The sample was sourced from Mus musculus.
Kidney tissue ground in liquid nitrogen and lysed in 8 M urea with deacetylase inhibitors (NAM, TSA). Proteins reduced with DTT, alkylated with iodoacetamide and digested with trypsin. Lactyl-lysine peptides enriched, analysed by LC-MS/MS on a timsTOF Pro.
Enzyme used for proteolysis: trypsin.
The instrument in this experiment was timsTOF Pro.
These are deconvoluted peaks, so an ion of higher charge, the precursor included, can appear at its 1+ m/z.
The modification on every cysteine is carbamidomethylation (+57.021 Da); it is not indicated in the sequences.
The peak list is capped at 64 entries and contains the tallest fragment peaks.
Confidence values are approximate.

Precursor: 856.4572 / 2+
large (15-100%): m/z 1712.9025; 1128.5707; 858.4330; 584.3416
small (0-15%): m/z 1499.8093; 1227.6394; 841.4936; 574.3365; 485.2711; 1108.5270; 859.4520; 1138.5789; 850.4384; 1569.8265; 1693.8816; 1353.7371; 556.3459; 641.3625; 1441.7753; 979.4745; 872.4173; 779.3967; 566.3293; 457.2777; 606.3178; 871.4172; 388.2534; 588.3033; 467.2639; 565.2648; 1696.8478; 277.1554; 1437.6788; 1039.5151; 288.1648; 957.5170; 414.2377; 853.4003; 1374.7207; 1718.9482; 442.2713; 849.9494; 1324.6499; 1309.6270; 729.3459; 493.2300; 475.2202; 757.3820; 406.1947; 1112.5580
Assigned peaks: y3+ +QLK (388.2534), y4+ +W (574.3365), y7+ +PAV (841.4936), y10+ +GDD (1128.5707), y11+ +V (1227.6394), y12+ +K[hydroxyisobutyryl] (1441.7753), y14+ +AG (1569.8265), b5+ (485.2711), b6+ +V (584.3416), b7+ +G (641.3625), b9+ +DD (871.4172), b11+ +PA (1039.5151), b12+ +V (1138.5789), b13+ +W (1324.6499), b5-H2O+ (467.2639), b6-H2O+ (566.3293), b9-H2O+ (853.4003), a5+ (457.2777), a6+ (556.3459), AAGK[hydroxyisobutyryl] internal (414.2377)
Suggested sequence: AAAGK[hydroxyisobutyryl]VGDDPAVWQLK, highly likely
Mods: hydroxyisobutyrylation on K5
Theoretical neutral mass: 1710.8941 Da
Error: +3.4 ppm
Matched intensity: 40%
Cleavages seen: 9 of 15
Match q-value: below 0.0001
Protein: Talin-1 (Tln1, P26039)
Position in protein: 2100-2115
Organism: Mus musculus
Measured neutral mass: 1710.900 Da